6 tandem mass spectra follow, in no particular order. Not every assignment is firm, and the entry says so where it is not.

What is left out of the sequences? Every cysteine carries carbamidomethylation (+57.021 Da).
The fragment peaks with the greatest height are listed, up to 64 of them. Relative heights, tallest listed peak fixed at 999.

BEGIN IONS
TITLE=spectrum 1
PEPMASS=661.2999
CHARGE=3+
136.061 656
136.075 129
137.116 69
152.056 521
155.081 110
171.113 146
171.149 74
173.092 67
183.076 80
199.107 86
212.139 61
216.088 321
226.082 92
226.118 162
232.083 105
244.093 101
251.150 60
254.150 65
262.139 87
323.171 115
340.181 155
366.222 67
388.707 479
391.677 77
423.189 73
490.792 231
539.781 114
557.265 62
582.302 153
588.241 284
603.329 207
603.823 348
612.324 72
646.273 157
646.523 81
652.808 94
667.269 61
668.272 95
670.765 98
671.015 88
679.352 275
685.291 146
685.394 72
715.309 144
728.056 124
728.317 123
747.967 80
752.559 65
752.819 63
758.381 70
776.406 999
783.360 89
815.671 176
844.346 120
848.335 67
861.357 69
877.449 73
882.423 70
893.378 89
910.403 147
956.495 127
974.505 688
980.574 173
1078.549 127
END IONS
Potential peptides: unidentified
Precursor neutral mass: 1980.878 Da

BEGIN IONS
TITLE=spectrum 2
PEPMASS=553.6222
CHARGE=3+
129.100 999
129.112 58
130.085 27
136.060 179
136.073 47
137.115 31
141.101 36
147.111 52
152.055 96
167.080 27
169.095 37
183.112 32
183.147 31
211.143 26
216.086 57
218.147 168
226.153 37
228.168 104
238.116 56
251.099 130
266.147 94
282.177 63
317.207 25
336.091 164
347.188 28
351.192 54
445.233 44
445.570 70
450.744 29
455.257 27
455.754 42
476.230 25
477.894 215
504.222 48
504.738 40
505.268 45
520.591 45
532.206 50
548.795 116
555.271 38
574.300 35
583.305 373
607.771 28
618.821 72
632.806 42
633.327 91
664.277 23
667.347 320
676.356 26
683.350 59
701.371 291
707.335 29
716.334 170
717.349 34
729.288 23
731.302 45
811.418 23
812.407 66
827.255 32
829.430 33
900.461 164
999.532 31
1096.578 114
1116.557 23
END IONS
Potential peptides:
1. VKPAS(ph)PVAQPKEEAK - 0.99
Elemental formula: C70H120N19O25P; Monoisotopic mass: 1657.8440 Da; Species: Homo sapiens; Precursor neutral mass: 1657.845 Da
Fragment annotation:
- y_1, 147.111
- y_2, 218.147
- y_3, 347.188
- y_4, 476.230
- y_6, 701.371
- y_6 2+, 351.192
- y_7, 829.430
- y_8, 900.461
- y_8 2+, 450.744
- y_9, 999.532
- y_10, 1096.578
- y_10 2+, 548.795
- y_13 2+, 716.334
- y_13 3+, 477.894
- y_14 3+, 520.591
- b_2, 228.168
- y_1-H2O, 129.100
- y_1-NH3, 130.085
- y_7-H2O, 811.418
- y_12-H3PO4 2+, 618.821
- y_13-H3PO4 2+, 667.347
- y_13-H2O 2+, 707.335
- b_2-NH3, 211.143
- b_8-H2O, 812.407
- b_11-H2O 2+, 583.305
- int(PA-CO), 141.101
- int(PA), 169.095
- int(KP), 226.153
- int(PAS(ph)), 336.091
- int(PAS(ph)PV), 532.206
- int(PKEEA), 555.271

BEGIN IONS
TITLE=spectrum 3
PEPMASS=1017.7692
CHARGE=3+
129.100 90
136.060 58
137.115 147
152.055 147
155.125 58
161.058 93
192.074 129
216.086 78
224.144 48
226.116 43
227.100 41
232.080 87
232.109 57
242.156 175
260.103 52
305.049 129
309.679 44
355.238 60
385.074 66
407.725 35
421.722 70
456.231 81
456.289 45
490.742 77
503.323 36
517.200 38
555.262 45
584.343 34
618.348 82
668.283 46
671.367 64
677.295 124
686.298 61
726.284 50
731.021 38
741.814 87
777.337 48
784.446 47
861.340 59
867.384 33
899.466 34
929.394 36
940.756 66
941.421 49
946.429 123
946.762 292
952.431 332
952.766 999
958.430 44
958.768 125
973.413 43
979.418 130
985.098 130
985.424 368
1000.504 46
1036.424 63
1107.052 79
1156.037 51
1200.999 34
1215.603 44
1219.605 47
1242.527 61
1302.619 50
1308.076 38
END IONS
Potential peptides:
1. R(+10)GLR(+10)DSHS(ph)S(ph)EEDEASSQTDLSQTISK(+8) - 0.35
2. R(+10)GLR(+10)DSHS(ph)SEEDEAS(ph)SQTDLSQTISK(+8) - 0.30
3. R(+10)GLR(+10)DS(ph)HSS(ph)EEDEASSQTDLSQTISK(+8) - 0.10
4. R(+10)GLR(+10)DS(ph)HSSEEDEAS(ph)SQTDLSQTISK(+8) - 0.05
Positional isomers that this scan does not fully resolve.
Precursor neutral mass: 3050.286 Da
Fragment annotation under the best match:
- y_1, 155.125
- y_2, 242.156
- y_3, 355.238
- y_4, 456.289
- y_5, 584.343
- y_6, 671.367
- y_7, 784.446
- y_8, 899.466
- y_9, 1000.504
- y_11, 1215.603
- y_12, 1302.619
- b_4, 503.323
- b_5, 618.348
- b_5 2+, 309.679
- b_7 2+, 421.722
- y_1-H2O, 137.115
- y_2-H2O, 224.144
- y_17-H2O 2+, 929.394
- b_8-H3PO4 2+, 456.231
- b_12-H3PO4 2+, 726.284
- prec-H3PO4 3+, 985.098
- prec-H3PO4 3+ isotope, 985.424

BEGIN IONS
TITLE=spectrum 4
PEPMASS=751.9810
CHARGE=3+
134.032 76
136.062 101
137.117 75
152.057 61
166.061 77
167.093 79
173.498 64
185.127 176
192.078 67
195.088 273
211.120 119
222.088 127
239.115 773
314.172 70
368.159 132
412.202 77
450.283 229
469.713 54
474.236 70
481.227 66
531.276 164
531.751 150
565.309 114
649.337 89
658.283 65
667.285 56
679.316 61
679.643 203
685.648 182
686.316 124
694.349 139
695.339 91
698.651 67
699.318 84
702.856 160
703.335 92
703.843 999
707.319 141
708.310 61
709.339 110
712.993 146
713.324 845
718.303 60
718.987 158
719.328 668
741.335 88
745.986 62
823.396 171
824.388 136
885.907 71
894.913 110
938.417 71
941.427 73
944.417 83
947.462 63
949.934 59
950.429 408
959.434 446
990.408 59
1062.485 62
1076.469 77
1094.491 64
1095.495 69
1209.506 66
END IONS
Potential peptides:
1. THELR(+10)QGDDSS(ph)DEEDK(+8)ER(+10) - 0.60
2. THELR(+10)QGDDS(ph)SDEEDK(+8)ER(+10) - 0.40
Positional isomers that this scan does not fully resolve.
Species: Homo sapiens; Precursor neutral mass: 2252.921 Da
Fragment annotation under the best match:
- y_1, 185.127
- y_2, 314.172
- y_3, 450.283
- y_4, 565.309
- y_5, 694.349
- y_6, 823.396
- y_6 2+, 412.202
- y_7, 938.417
- y_7 2+, 469.713
- y_17 3+, 718.303
- b_2, 239.115
- b_3, 368.159
- b_8, 947.462
- b_8 2+, 474.236
- b_9, 1062.485
- b_9 2+, 531.751
- y_9-H3PO4, 1094.491
- y_10-H3PO4, 1209.506
- y_15-H3PO4 2+, 894.913
- y_16-H3PO4 2+, 959.434
- b_12-H3PO4 2+, 667.285
- a_2, 211.120
- prec-H3PO4 3+, 719.328
- prec-H2O 3+, 745.986
- y_6 isotope, 824.388
- y_9-H3PO4 isotope, 1095.495

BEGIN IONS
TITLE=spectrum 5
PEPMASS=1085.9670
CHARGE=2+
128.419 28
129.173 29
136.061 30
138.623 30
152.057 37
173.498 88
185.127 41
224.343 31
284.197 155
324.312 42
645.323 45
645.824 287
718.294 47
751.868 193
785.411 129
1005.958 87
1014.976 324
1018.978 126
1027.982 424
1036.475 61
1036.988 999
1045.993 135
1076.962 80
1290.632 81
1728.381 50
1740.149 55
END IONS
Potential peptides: no confident match
Precursor neutral mass: 2169.919 Da

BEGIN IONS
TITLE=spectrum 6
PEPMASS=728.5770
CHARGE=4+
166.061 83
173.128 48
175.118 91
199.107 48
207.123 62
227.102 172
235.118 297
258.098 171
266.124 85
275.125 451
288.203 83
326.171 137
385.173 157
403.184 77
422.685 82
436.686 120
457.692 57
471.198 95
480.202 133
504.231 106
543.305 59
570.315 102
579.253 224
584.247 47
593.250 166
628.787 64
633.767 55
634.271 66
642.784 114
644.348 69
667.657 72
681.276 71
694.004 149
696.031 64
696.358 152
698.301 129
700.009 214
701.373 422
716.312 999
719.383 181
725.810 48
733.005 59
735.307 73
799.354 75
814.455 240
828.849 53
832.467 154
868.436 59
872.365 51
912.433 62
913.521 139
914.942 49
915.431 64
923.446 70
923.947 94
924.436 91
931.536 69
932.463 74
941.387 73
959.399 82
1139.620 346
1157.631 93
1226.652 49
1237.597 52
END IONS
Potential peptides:
1. HHQTPDPHQEENHSPEVIGTWS(ph)LR - 0.90
2. HHQTPDPHQEENHSPEVIGT(ph)WSLR - 0.05
Positional isomers that this scan does not fully resolve.
Elemental formula: C122H180N39O43P; Monoisotopic mass: 2910.2835 Da; Species: Homo sapiens; Precursor neutral mass: 2910.279 Da
Fragment annotation under the best match:
- y_1, 175.118
- y_2, 288.203
- y_6, 799.354
- y_7, 912.433
- y_10, 1237.597
- b_2, 275.125
- b_3, 403.184
- b_4, 504.231
- b_6, 716.312
- b_12 2+, 725.810
- b_16 3+, 634.271
- y_4-H3PO4, 543.305
- y_5-H3PO4, 644.348
- y_6-H3PO4, 701.373
- y_7-H3PO4, 814.455
- y_8-H3PO4, 913.521
- y_10-H3PO4, 1139.620
- y_10-H3PO4 2+, 570.315
- y_11-H3PO4, 1226.652
- b_3-H2O, 385.173
- b_6-H2O, 698.301
- b_14-H2O 2+, 828.849
- int(TP), 199.107
- int(PH-CO), 207.123
- int(PE), 227.102
- int(PH), 235.118
- int(HQ), 266.124
- int(PEV), 326.171
- int(PHQEEN), 735.307

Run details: The sample under study is from Homo sapiens. Instrument for these spectra: Orbitrap Fusion.